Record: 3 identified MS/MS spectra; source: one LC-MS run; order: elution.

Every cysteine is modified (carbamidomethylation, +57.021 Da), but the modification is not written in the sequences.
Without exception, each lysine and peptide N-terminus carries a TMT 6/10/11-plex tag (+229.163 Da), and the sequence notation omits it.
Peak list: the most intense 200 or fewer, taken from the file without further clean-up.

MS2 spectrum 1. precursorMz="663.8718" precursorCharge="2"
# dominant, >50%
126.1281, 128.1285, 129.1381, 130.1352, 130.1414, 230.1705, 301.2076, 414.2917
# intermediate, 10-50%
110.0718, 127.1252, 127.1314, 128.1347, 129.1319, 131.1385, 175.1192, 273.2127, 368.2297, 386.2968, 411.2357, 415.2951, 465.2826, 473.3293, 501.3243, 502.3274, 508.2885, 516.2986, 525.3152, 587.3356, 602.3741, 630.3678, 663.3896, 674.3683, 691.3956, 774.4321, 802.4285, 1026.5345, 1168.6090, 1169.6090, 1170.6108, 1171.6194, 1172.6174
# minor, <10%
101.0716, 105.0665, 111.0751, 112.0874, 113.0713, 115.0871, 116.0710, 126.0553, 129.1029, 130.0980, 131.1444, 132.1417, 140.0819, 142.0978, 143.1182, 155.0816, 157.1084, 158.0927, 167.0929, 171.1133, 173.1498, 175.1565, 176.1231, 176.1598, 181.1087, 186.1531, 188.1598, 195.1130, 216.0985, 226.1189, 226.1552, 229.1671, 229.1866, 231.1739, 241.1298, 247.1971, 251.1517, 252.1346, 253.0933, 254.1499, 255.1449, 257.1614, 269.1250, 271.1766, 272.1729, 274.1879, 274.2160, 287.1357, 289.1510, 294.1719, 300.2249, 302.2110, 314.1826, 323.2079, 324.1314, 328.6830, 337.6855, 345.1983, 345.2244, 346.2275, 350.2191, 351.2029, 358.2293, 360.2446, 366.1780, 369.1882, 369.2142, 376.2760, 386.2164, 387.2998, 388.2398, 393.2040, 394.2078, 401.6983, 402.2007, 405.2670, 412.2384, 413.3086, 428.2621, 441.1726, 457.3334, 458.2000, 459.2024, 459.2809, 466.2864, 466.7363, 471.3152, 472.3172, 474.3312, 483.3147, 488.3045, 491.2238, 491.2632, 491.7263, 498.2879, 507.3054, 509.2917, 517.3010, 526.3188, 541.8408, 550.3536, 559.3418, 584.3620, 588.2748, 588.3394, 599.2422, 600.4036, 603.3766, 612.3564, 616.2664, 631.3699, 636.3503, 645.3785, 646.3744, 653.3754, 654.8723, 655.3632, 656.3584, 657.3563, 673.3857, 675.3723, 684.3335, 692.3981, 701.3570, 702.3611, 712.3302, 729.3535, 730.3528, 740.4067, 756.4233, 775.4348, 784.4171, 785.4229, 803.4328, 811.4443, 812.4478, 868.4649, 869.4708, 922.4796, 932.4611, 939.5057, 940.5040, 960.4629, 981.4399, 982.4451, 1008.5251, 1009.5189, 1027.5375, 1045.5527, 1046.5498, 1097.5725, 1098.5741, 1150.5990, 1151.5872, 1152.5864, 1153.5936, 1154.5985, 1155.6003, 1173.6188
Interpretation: ASQASQPPGVR
Confidence: 0.99
Chemical formula: C53[13C]4H96N17[15N]O18 | Error: +2.7 ppm | Share of listed intensity explained: 62% | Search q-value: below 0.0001 | Protein: Serine/threonine-protein phosphatase 6 regulatory subunit 1 (Ppp6r1, Q7TSI3) | Observed mass: 1325.729 Da
Explained peaks: 301.2076 -> b1, 230.1705 -> tag ion, 126.1281 -> reporter, 130.1414 -> reporter, 129.1381 -> reporter, 130.1352 -> reporter, 128.1285 -> reporter, 129.1319 -> reporter, 127.1252 -> reporter, 131.1385 -> reporter, 273.2127 -> a1, 127.1314 -> reporter, 175.1192 -> y1, 508.2885 -> y5-NH3, 128.1347 -> reporter, 525.3152 -> y5, 802.4285 -> b6, 674.3683 -> b5, 516.2986 -> b3, 587.3356 -> b4, 1026.5345 -> y10, 411.2357 -> y4-NH3, 774.4321 -> a6, 302.2110 -> b1 13C, 388.2398 -> b2, 656.3584 -> b5-H2O, 158.0927 -> y1-NH3, 351.2029 -> PPGV internal, 811.4443 -> y8, 740.4067 -> y7, 784.4171 -> b6-H2O, 231.1739 -> tag ion 13C, 112.0874 -> Imm-R-NH3, 646.3744 -> a5, 803.4328 -> b6 13C, 252.1346 -> PPG internal, 509.2917 -> y5-NH3 13C, 1027.5375 -> y10 13C, 254.1499 -> PGV internal, 526.3188 -> y5 13C, 559.3418 -> a4, 101.0716 -> Imm-Q, 939.5057 -> y9, 488.3045 -> a3, 428.2621 -> y4, 675.3723 -> b5 13C, 360.2446 -> a2, 274.2160 -> a1 13C, 655.3632 -> p-NH3++, 157.1084 -> y1-H2O, 269.1250 -> SQA-H2O internal, 588.3394 -> b4 13C, 257.1614 -> y2-NH3, 517.3010 -> b3 13C, 812.4478 -> y8 13C, 287.1357 -> SQA internal, 653.3754 -> y6, 785.4229 -> b6-H2O 13C, 775.4348 -> a6 13C, 132.1417 -> reporter 13C, 654.8723 -> p-H2O++, 176.1231 -> y1 13C, 498.2879 -> b3-H2O, 412.2384 -> y4-NH3 13C, 314.1826 -> y3-NH3, 636.3503 -> y6-NH3, 131.1444 -> reporter, 274.1879 -> y2, 940.5040 -> y9 13C, 922.4796 -> y9-NH3, 1008.5251 -> y10-H2O, 657.3563 -> b5-H2O 13C

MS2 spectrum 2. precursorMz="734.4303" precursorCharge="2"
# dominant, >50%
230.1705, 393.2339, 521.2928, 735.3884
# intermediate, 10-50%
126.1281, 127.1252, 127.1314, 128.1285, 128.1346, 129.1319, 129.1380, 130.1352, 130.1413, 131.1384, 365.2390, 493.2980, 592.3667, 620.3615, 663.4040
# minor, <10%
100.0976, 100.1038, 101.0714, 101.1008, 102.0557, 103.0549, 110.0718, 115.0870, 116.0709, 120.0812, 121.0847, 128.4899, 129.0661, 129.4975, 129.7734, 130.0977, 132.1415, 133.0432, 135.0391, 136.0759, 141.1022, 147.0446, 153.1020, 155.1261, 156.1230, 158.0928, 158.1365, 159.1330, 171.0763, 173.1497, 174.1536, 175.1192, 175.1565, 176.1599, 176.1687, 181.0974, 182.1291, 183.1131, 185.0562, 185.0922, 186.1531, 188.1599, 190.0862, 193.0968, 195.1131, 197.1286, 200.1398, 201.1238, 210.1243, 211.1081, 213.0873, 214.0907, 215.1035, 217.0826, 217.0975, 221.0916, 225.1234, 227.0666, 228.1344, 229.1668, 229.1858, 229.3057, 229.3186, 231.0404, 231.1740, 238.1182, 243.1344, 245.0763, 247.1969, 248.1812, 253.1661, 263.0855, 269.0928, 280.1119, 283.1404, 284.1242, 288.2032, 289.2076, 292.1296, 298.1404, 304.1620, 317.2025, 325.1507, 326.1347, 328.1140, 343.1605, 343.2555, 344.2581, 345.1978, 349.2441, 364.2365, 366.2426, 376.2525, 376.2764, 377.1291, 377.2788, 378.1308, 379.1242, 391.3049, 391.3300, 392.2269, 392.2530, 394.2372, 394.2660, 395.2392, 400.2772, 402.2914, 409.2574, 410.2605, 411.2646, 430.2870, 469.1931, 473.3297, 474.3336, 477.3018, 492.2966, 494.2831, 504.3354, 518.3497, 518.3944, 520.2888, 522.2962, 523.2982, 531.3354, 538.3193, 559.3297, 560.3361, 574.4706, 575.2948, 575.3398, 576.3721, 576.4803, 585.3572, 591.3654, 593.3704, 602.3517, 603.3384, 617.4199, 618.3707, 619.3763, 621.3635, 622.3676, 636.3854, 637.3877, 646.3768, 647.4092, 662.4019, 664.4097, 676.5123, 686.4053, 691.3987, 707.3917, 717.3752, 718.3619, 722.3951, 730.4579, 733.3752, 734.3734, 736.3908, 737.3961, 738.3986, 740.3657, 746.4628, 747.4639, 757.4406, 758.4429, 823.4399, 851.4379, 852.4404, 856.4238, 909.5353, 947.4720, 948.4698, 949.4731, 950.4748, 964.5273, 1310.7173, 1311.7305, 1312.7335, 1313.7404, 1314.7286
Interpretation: SLEYELQK
Confidence: 0.90
Chemical formula: C61[13C]8H112N12[15N]2O20 | Error: +5.0 ppm | Share of listed intensity explained: 46% | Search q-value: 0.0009 | Protein: Nesprin-1 (Syne1, Q6ZWR6) | Observed mass: 1466.846 Da
Explained peaks: 230.1705 -> tag ion, 128.1285 -> reporter, 129.1380 -> reporter, 130.1413 -> reporter, 126.1281 -> reporter, 131.1384 -> reporter, 130.1352 -> reporter, 129.1319 -> reporter, 127.1252 -> reporter, 127.1314 -> reporter, 128.1346 -> reporter, 376.2764 -> y1, 559.3297 -> b3, 136.0759 -> Imm-Y, 231.1740 -> tag ion 13C, 317.2025 -> b1, 851.4379 -> b5, 101.0714 -> Imm-Q, 504.3354 -> y2, 102.0557 -> Imm-E, 377.2788 -> y1 13C, 617.4199 -> y3, 289.2076 -> a1, 852.4404 -> b5 13C, 430.2870 -> b2, 560.3361 -> b3 13C, 722.3951 -> b4, 531.3354 -> a3, 402.2914 -> a2, 823.4399 -> a5, 746.4628 -> y4, 964.5273 -> b6, 909.5353 -> y5, 132.1415 -> reporter 13C, 747.4639 -> y4 13C

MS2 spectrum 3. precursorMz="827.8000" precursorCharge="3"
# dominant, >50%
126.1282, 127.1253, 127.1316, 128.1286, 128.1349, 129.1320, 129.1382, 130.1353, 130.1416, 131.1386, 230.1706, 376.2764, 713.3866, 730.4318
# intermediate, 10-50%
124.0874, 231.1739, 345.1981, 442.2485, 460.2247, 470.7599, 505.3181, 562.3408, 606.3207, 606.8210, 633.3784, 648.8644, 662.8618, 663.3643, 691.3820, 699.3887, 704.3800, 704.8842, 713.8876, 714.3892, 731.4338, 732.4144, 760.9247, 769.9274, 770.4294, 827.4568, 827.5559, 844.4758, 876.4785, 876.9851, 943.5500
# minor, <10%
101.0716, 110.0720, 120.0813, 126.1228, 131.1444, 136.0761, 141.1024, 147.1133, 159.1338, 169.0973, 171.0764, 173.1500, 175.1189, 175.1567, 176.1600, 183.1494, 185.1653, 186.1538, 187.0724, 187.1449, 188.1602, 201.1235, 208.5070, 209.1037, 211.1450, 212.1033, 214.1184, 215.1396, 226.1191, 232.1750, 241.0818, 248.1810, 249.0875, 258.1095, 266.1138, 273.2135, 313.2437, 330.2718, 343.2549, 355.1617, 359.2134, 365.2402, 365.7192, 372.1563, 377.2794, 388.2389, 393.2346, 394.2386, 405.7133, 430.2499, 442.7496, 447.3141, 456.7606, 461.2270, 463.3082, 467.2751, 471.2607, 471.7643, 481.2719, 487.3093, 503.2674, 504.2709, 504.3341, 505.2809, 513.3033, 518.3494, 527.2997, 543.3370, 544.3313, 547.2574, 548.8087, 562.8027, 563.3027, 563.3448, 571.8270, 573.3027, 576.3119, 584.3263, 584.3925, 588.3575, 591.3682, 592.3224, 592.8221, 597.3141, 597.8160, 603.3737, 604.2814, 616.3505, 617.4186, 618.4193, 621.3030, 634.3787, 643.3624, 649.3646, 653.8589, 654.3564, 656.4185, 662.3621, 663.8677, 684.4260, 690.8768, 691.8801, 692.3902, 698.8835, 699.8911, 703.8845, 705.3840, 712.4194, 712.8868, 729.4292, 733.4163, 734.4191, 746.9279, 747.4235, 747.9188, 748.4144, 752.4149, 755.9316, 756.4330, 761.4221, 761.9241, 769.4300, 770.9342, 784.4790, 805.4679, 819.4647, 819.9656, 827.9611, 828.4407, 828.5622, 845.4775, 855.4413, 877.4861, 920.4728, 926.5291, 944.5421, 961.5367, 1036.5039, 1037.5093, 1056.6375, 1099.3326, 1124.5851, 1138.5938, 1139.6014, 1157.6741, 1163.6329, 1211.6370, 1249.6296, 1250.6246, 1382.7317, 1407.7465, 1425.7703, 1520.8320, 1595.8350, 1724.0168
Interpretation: DDSGKYSLTLVNPAGEK
Confidence: 0.99
Chemical formula: C101[13C]12H184N23[15N]3O35 | Error: +2.0 ppm | Share of listed intensity explained: 75% | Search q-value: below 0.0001 | Protein: Titin (Ttn, A2ASS6) | Observed mass: 2480.378 Da
Explained peaks: 230.1706 -> tag ion, 129.1320 -> reporter, 130.1353 -> reporter, 128.1286 -> reporter, 129.1382 -> reporter, 126.1282 -> reporter, 130.1416 -> reporter, 730.4318 -> y5, 128.1349 -> reporter, 713.3866 -> b9++, 127.1316 -> reporter, 376.2764 -> y1, 131.1386 -> reporter, 127.1253 -> reporter, 562.3408 -> y3, 704.3800 -> b9-H2O++, 713.8876 -> b9++ 13C, 606.3207 -> b7++, 844.4758 -> y6, 662.8618 -> b8++, 633.3784 -> y4, 769.9274 -> b10++, 460.2247 -> b2, 731.4338 -> y5 13C, 704.8842 -> b9-H2O++ 13C, 505.3181 -> y2, 606.8210 -> b7++ 13C, 770.4294 -> b10++ 13C, 663.3643 -> b8++ 13C, 876.4785 -> b12++, 714.3892 -> b9++ 13C2, 876.9851 -> b12++ 13C, 760.9247 -> y12++, 345.1981 -> b1, 231.1739 -> tag ion 13C, 943.5500 -> y7, 562.8027 -> b6++, 481.2719 -> b5++, 377.2794 -> y1 13C, 761.4221 -> y12++ 13C, 845.4775 -> y6 13C, 819.4647 -> b11++, 563.3448 -> y3 13C, 634.3787 -> y4 13C, 169.0973 -> PA internal, 616.3505 -> y4-NH3, 141.1024 -> PA-CO internal, 877.4861 -> b12++ 13C2, 705.3840 -> b9-H2O++ 13C2, 136.0761 -> Imm-Y, 212.1033 -> NP internal, 819.9656 -> b11++ 13C, 653.8589 -> b8-H2O++, 961.5367 -> b5, 131.1444 -> reporter, 365.7192 -> y5++, 215.1396 -> LT internal, 1157.6741 -> y9, 547.2574 -> b3, 597.3141 -> b7-H2O++, 1211.6370 -> b7, 226.1191 -> PAG internal, 461.2270 -> b2 13C, 544.3313 -> y3-H2O, 1407.7465 -> b9-H2O, 487.3093 -> y2-H2O, 563.3027 -> b6++ 13C, 1425.7703 -> b9, 187.1449 -> LT-CO internal, 770.9342 -> b10++ 13C2, 214.1184 -> VN internal, 712.4194 -> y5-H2O, 258.1095 -> AGE internal, 232.1750 -> tag ion 13C2, 355.1617 -> PAGE internal, 126.1228 -> reporter, 654.3564 -> b8-H2O++ 13C, 752.4149 -> y12-NH3++, 201.1235 -> SL internal, 604.2814 -> b4, 761.9241 -> y12++ 13C2, 663.8677 -> b8++ 13C2, 597.8160 -> b7-H2O++ 13C, 187.0724 -> GE internal

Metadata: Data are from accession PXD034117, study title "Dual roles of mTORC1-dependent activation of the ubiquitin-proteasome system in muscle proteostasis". The sample is from Mus musculus. Recorded for this sample: material: skeletal muscle. Proteins were subjected to digestion with trypsin. Measured on Q Exactive HF.